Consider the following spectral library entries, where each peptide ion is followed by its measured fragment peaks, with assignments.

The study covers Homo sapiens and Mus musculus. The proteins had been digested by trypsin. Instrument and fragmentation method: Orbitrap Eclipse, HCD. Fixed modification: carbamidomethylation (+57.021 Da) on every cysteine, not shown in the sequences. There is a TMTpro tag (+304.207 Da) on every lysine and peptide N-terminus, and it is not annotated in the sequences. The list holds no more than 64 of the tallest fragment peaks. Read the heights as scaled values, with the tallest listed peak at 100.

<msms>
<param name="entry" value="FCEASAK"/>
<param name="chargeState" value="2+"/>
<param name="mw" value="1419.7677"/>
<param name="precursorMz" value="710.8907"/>
<mz>120.080 173.149 175.119 178.166 179.169 181.477 213.087 230.170 232.177 233.180 290.080 304.230 305.214 361.117 388.288 406.262 418.299 424.288 430.138 448.149 451.320 452.259 452.283 459.775 508.340 521.305 522.357 548.372 584.318 609.388 612.313 671.384 680.426 713.360 741.355 784.397 791.457 809.468 812.392 820.483 871.429 881.413 899.424 942.466 952.453 969.498 970.461 988.473 1015.593 1028.464 1116.566 1188.598 1191.609 1230.619 1242.619 1245.632 1247.646 1248.637 1259.637 1259.782 1260.776 1263.649 1264.649 1265.655</mz>
<int>7.7 7.0 11.9 6.2 11.4 94.7 6.3 67.4 16.6 46.9 14.4 7.8 89.9 16.9 28.1 8.8 6.1 53.7 6.8 5.9 93.4 5.7 85.6 6.1 7.5 5.9 48.8 21.5 22.3 68.1 38.8 8.5 49.4 40.3 100.0 27.8 7.3 20.9 74.2 6.1 19.6 20.8 66.5 10.7 14.7 41.1 41.6 10.5 10.7 5.9 30.6 20.2 21.4 6.0 12.9 6.9 6.2 8.7 87.4 6.6 8.4 33.9 39.6 49.4</int>
<assignment>"immonium F" "" "" "" "" "" "" "" "" "" "CE internal" "" "cleaved tag" "CEA internal" "" "" "" "a1" "" "CEAS internal" "y1" "" "b1" "" "" "" "y2" "" "a2" "y3" "b2" "" "y4" "a3" "b3" "a4" "y5-H2O" "y5" "b4" "" "a5" "b5-H2O" "b5" "a6" "b6-H2O" "y6" "b6" "" "" "" "" "" "" "" "" "" "" "" "" "" "" "" "" ""</assignment>
</msms>
ID confidence: 99%

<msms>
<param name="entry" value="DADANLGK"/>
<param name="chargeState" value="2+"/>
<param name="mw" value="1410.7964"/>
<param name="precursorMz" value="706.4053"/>
<mz>173.150 179.170 181.473 181.480 230.170 232.177 233.180 248.194 305.215 322.241 347.206 348.257 388.288 420.242 451.320 463.285 491.279 508.307 508.342 534.321 606.306 619.410 620.320 620.414 621.324 621.424 645.371 649.347 652.387 677.342 694.368 697.892 718.442 720.392 735.468 746.362 760.398 763.391 773.374 791.385 792.374 792.432 806.505 831.434 876.474 904.469 921.533 961.490 979.501 992.569 1018.496 1107.596 1179.628 1182.640 1221.642 1232.656 1233.644 1236.661 1237.655 1239.664 1250.667 1253.677 1254.678 1256.685</mz>
<int>5.6 8.1 10.4 13.8 38.0 11.9 26.7 3.2 32.4 3.0 4.6 6.5 13.8 71.2 36.9 5.5 21.1 3.8 69.2 4.6 100.0 6.4 4.0 8.5 4.7 36.2 3.1 6.1 3.2 34.3 5.9 4.6 3.4 5.9 23.1 4.1 3.3 19.9 3.4 100.0 4.8 4.5 40.7 3.7 19.8 40.8 12.2 20.7 12.6 21.2 3.0 11.8 4.8 7.9 3.1 5.2 13.2 3.7 5.8 7.4 45.8 15.6 23.5 38.0</int>
<assignment>"" "" "" "" "" "" "" "" "cleaved tag" "" "" "" "" "b1" "y1" "a2" "b2" "" "y2" "" "b3" "" "" "" "" "y3" "" "a4" "" "b4" "" "precursor-NH3 2+" "y4-NH3" "" "y4" "" "" "a5" "b5-H2O" "b5" "" "" "y5" "" "a6" "b6" "y6" "b7" "" "y7" "" "" "" "" "" "" "" "" "" "" "" "" "" ""</assignment>
</msms>
ID confidence: 99%

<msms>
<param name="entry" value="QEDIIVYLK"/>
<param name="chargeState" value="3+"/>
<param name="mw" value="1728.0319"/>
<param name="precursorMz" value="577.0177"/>
<mz>120.081 136.072 136.075 179.169 181.472 181.478 185.165 201.123 227.066 230.170 232.177 233.180 235.144 245.077 248.087 249.160 263.139 305.214 323.225 332.233 339.175 381.720 388.288 390.304 404.282 405.278 418.299 433.273 434.257 450.317 451.320 461.305 517.367 519.316 526.838 545.290 562.316 564.404 579.379 584.338 597.322 629.395 637.384 675.405 676.339 677.342 703.431 723.391 727.467 736.451 762.431 789.424 790.426 806.531 826.534 839.401 840.405 875.515 903.510 991.606 992.608 995.616 1002.578 1018.529</mz>
<int>5.1 1.6 25.8 1.6 3.4 19.7 1.9 1.8 1.5 5.8 2.0 5.2 4.7 2.8 1.3 5.4 1.9 9.6 1.3 2.0 3.7 1.7 5.3 4.1 1.5 2.1 5.9 15.4 2.6 3.4 65.6 1.7 2.2 1.8 2.8 1.4 7.3 35.3 1.9 2.7 2.5 3.1 1.5 1.6 4.0 100.0 2.2 1.5 20.0 2.3 9.8 2.5 81.5 1.3 6.5 1.8 4.8 4.7 30.6 1.6 4.9 2.2 7.8 1.7</int>
<assignment>"" "" "immonium Y" "" "" "" "" "" "ED-H2O internal" "" "" "" "VY-CO internal" "ED internal" "" "" "VY internal" "cleaved tag" "" "" "" "" "" "" "" "a1" "" "b1" "" "" "y1" "" "" "" "" "b2-NH3" "b2" "y2" "" "" "" "" "" "" "" "b3" "" "" "y3" "" "a4" "" "b4" "" "y4" "" "" "a5" "b5" "" "" "" "b6" ""</assignment>
</msms>
ID confidence: 99%

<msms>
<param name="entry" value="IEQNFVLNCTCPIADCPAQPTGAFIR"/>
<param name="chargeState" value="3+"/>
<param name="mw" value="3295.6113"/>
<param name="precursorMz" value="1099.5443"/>
<mz>120.081 141.102 153.066 169.097 175.119 181.469 181.475 181.485 183.149 186.124 211.145 228.135 233.165 238.119 250.083 256.130 258.091 262.086 271.177 275.082 276.065 282.181 288.203 297.156 299.172 305.215 327.167 329.129 347.103 358.118 363.168 367.162 371.176 390.304 395.226 397.209 418.299 435.273 438.199 446.242 468.760 474.236 506.310 547.343 557.239 563.331 564.368 647.403 675.401 744.408 761.433 789.444 908.517 936.512 960.526 1007.585 1035.580 1057.580 1148.665 1217.610 1262.703 1332.637 1403.674 1613.811</mz>
<int>30.8 4.7 5.5 8.0 24.0 8.5 74.6 9.3 31.3 6.6 10.6 6.7 5.6 4.6 4.6 6.8 4.8 5.2 7.4 12.2 5.5 7.1 4.5 18.6 4.9 11.3 15.3 9.3 8.1 5.1 5.8 6.6 14.0 19.6 13.4 12.7 47.5 11.2 7.5 8.6 23.4 19.5 6.0 34.8 5.2 8.2 6.9 5.1 34.6 12.2 71.2 100.0 31.0 69.9 6.8 10.2 44.3 35.3 13.5 38.5 5.7 15.7 15.9 16.6</int>
<assignment>"immonium F" "PA-CO internal" "" "PA internal" "y1" "" "" "" "PI-CO internal" "" "PI internal" "LN internal" "" "PTG-H2O internal" "" "PTG internal" "CP internal" "CT internal" "y2-NH3" "NC internal" "DC internal" "PIA internal" "y2" "PAQ internal" "" "cleaved tag" "QPT internal" "CPA internal" "ADC internal" "" "" "" "CPI internal" "a1" "" "PIAD internal" "b1" "y3" "" "" "" "PTGAF internal" "y4" "b2" "PIADC internal" "y5" "" "a3" "b3" "y7-NH3" "y7" "b4" "a5" "b5" "y9" "a6" "b6" "y10" "b7" "y11" "b8" "y12" "y13" "y15"</assignment>
</msms>
ID confidence: 99%